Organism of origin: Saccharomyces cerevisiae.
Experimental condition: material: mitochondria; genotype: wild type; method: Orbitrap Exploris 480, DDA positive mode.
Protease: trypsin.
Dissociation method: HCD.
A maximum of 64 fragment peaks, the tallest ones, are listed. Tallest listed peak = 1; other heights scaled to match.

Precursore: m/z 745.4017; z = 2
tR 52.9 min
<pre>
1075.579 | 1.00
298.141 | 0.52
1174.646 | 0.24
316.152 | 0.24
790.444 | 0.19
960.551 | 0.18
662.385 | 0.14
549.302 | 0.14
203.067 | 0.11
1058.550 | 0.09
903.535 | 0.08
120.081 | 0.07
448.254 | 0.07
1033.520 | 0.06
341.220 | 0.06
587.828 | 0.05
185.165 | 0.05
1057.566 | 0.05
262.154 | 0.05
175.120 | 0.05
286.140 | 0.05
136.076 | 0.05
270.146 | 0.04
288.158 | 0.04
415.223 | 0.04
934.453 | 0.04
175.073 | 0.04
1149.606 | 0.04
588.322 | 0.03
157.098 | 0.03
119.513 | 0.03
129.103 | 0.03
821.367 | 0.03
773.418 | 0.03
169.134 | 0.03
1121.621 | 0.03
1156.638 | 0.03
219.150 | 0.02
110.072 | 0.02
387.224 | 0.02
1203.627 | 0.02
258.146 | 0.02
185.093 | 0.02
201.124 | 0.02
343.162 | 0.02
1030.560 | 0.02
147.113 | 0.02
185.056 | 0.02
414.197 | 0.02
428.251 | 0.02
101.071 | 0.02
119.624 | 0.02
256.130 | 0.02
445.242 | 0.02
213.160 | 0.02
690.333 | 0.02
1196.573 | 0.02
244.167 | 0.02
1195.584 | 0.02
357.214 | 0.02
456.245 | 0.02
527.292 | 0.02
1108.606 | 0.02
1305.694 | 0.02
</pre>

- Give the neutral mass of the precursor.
  Applying (m/z − 1.00728) × 2 yields 1488.789 Da.

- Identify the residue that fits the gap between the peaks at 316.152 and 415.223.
  The gap comes to 99.071. The residue that fits is valine (V), residue mass 99.068.

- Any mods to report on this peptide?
  The answer is yes: deamidation on N5.

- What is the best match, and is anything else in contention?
  DSLVN[Deamidated]GLQLTSVSR
Estimated probability: 0.99

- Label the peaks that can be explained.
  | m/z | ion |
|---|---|
| 101.071 | Q immonium |
| 175.073 | a2 |
| 175.120 | y1 |
| 185.056 | b2-H2O |
| 185.165 | int(LV-CO) |
| 201.124 | int(SL) |
| 203.067 | b2 |
| 213.160 | int(LV) |
| 262.154 | y2 |
| 286.140 | int(N[Deamidated]GL) |
| 288.158 | a3 |
| 298.141 | b3-H2O |
| 316.152 | b3 |
| 387.224 | a4 |
| 415.223 | b4 |
| 448.254 | y4 |
| 549.302 | y5 |
| 587.828 | y11^2 |
| 662.385 | y6 |
| 773.418 | y7-NH3 |
| 790.444 | y7 |
| 903.535 | y8 |
| 960.551 | y9 |
| 1057.566 | y10-H2O |
| 1058.550 | y10-NH3 |
| 1075.579 | y10 |
| 1156.638 | y11-H2O |
| 1174.646 | y11 |

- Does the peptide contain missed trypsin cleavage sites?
  No missed cleavages.

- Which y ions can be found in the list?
  y1, y2, y4, y5, y6, y7, y8, y9, y10 and y11.

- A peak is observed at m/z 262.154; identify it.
  It is y2 at m/z 262.154: the last 2 residues (SR), charge 1+.